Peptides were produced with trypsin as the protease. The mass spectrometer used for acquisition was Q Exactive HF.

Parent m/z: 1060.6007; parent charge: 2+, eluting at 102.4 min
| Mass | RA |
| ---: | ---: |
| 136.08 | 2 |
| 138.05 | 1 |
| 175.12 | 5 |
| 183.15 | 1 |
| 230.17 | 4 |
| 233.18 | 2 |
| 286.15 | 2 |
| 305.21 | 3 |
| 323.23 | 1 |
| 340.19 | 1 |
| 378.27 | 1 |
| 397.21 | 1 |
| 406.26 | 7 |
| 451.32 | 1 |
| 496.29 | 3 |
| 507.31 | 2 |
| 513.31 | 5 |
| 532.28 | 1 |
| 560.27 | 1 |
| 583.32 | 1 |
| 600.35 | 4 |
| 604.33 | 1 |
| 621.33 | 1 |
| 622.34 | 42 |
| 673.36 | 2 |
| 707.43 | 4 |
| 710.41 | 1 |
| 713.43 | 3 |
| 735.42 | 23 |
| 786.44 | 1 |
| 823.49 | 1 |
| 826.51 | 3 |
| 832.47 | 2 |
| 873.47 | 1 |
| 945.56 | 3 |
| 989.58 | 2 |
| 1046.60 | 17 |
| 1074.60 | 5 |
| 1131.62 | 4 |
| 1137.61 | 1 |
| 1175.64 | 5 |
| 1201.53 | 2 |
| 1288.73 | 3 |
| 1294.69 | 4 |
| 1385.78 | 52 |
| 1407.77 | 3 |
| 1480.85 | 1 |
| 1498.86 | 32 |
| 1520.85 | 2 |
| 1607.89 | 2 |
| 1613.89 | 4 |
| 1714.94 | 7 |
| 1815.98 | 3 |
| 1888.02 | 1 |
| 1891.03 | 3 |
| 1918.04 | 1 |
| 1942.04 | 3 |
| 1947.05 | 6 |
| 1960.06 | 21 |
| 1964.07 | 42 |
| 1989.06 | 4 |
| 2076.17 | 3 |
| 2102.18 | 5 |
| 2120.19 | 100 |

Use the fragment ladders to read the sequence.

The 2+ precursor ion, m/z 1060.6007, has neutral mass 2119.187 Da.

y ions, from the C-terminus, starting at water plus a proton (19.018):
y1 175.12: +156.10 = R
y? 513.31: +338.19 = a gap, not read here
y? 600.35: +87.04 = S
y? 713.43: +113.08 = L/I
y? 826.51: +113.08 = L/I
y? 989.58: +163.07 = Y
y? 1046.60: +57.02 = G
y? 1175.64: +129.04 = E
y? 1288.73: +113.09 = L/I
y? 1385.78: +97.05 = P
y? 1498.86: +113.08 = L/I
y? 1613.89: +115.03 = D
y? 1714.94: +101.05 = T
End of the y ladder to MH+: 405.25 = T with the terminal +304.21

b-ion series, N-terminus onward, starting at 1.007 (a proton):
b1 406.26: +405.25 = T with the terminal +304.21
b2 507.31: +101.05 = T
b3 622.34: +115.03 = D
b4 735.42: +113.08 = L/I
b5 832.47: +97.05 = P
b6 945.56: +113.09 = L/I
b7 1074.60: +129.04 = E
b8 1131.62: +57.02 = G
b9 1294.69: +163.07 = Y
b10 1407.77: +113.08 = L/I
b11 1520.85: +113.08 = L/I
b12 1607.89: +87.04 = S

That gives (tmtpro)-TTDLPLEGYLLS<gap 338.19>R; these steps do not settle the rest. Leu and Ile weigh the same, so both are written L.

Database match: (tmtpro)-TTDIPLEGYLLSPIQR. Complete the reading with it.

- PIQ: calculated 338.195, observed 338.19
Calculated mass 2119.185 Da; observed 2119.187 Da.

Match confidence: very strong
Identified fragments: 136.08 is immonium Y, 175.12 is y1, 286.15 is y2-NH3, 305.21 is tag ion, 340.19 is internal PLE, 378.27 is a1, 397.21 is internal PLEG, 406.26 is b1, 496.29 is y4-NH3, 507.31 is b2, 513.31 is y4, 560.27 is internal PLEGY, 583.32 is y5-NH3, 600.35 is y5, 604.33 is b3-H2O, 622.34 is b3, 673.36 is internal PLEGYL, 707.43 is a4, 713.43 is y6, 735.42 is b4, 826.51 is y7, 832.47 is b5, 945.56 is b6, 989.58 is y8, 1046.60 is y9, 1074.60 is b7, 1131.62 is b8, 1175.64 is y10, 1288.73 is y11, 1294.69 is b9, 1385.78 is y12, 1407.77 is b10, 1480.85 is y13-H2O, 1498.86 is y13, 1520.85 is b11, 1607.89 is b12, 1613.89 is y14, 1714.94 is y15, 2120.19 is prec